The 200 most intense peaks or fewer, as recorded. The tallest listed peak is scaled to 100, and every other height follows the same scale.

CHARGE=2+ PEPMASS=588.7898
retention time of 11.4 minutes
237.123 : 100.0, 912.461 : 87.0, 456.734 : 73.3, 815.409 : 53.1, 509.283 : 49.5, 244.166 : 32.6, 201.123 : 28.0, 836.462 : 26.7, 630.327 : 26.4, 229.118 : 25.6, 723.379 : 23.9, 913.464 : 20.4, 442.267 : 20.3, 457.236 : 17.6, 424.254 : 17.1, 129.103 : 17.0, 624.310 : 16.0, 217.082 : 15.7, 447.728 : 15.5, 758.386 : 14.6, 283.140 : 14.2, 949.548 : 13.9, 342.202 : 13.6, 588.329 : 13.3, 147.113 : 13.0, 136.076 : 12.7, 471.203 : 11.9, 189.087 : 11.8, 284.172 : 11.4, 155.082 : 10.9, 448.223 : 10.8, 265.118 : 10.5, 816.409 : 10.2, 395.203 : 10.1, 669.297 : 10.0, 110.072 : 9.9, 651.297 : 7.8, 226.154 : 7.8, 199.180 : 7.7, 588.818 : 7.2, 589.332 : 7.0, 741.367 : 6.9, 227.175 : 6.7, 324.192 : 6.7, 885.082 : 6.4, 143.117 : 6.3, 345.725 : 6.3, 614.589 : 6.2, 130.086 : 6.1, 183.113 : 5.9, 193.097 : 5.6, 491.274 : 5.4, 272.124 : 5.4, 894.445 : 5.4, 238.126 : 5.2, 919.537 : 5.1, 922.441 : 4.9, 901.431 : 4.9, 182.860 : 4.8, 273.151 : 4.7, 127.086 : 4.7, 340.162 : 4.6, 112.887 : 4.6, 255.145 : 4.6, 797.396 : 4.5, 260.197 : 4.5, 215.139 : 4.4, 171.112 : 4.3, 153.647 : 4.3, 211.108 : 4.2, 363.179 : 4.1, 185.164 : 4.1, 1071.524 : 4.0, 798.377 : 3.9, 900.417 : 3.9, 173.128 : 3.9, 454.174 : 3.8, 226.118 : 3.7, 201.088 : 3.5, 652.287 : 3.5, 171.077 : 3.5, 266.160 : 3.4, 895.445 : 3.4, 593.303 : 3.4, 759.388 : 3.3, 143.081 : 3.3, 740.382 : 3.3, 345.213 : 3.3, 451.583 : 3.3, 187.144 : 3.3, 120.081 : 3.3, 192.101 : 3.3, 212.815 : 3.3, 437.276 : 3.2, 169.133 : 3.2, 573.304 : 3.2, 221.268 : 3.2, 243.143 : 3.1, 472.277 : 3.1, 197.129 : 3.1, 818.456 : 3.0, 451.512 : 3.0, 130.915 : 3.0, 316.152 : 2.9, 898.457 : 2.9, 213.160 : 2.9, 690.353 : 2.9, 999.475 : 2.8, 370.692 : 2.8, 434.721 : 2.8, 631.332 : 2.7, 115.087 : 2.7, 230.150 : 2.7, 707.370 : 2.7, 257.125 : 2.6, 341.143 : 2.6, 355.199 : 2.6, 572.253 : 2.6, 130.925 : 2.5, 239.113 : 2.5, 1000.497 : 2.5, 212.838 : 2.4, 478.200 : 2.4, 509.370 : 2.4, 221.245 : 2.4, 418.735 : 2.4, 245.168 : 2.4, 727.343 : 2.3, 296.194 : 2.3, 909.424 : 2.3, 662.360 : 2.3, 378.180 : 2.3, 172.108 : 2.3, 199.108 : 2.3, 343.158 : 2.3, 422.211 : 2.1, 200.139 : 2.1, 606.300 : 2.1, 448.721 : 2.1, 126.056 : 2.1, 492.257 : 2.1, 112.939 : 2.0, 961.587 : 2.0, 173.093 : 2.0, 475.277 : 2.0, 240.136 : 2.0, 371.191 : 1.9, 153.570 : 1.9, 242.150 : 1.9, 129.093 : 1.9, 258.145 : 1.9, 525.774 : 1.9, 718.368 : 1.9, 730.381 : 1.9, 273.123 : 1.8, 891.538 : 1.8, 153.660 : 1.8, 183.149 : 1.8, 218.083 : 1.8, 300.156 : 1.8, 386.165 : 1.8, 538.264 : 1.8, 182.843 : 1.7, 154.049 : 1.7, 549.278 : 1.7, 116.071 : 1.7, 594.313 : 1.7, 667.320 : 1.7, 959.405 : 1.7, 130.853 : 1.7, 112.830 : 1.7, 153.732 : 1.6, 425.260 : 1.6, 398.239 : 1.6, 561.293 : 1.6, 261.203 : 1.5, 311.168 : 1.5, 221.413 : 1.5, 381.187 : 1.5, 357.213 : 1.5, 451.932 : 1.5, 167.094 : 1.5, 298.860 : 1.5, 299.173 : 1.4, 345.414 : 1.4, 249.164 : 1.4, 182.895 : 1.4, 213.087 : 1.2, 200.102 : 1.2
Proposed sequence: TYPGQGMPTPK (0.99)
Formula: C52H81N13O16S; Monoisotopic mass: 1175.5645 Da; Explained intensity: 50%; Bonds covered: 10 of 10; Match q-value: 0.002; Precursor neutral mass: 1175.565 Da; Order taken from the database: none
Peak annotations:
- 147.11: y1
- 244.17: y2
- 345.21: y3
- 442.27: y4
- 573.30: y5
- 630.33: y6
- 758.39: y7
- 815.41: y8
- 912.46: y9
- 456.73: y9(2+)
- 538.26: y10(2+)
- 265.12: b2
- 129.10: y1-H2O
- 130.09: y1-NH3
- 226.15: y2-H2O
- 424.25: y4-H2O
- 740.38: y7-H2O
- 741.37: y7-NH3
- 370.69: y7-H2O(2+)
- 797.40: y8-H2O
- 798.38: y8-NH3
- 894.45: y9-H2O
- 447.73: y9-H2O(2+)
- 448.22: y9-NH3(2+)
- 237.12: a2
- 127.09: internal PG-CO
- 155.08: internal PG
- 171.11: internal PT-CO
- 199.11: internal PT
- 283.14: internal PGQ
- 340.16: internal PGQG
- 471.20: internal PGQGM
- 136.08: immonium Y
- 238.13: a2 isotope
- 245.17: y2 isotope
- 371.19: y7-H2O(2+) isotope
- 425.26: y4-H2O isotope
- 448.72: y9-NH3(2+) isotope
- 457.24: y9(2+) isotope
- 631.33: y6 isotope
- 759.39: y7 isotope
- 816.41: y8 isotope
- 895.45: y9-H2O isotope
- 913.46: y9 isotope

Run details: The specimen is from Saccharomyces cerevisiae. The study asks how glucose availability, via the Ras-cAMP-PKA pathway, regulates histone H3K4 trimethylation through phosphorylation of the demethylase Jhd2 by the PKA subunit Tpk2. Affinity purification-mass spectrometry of tagged Jhd2 and Tpk2 from yeast was used to find interacting proteins and to map Jhd2 phosphorylation sites (S321, S340). Sample details: material: affinity-purified protein complexes from cell lysate; medium: YPD rich medium; time: grown to OD600 1.0; extract: anti-FLAG or IgG bead affinity purification, on-bead trypsin digest. Protease for the digest: trypsin. Recorded with HCD fragmentation (instrument: Q Exactive HF).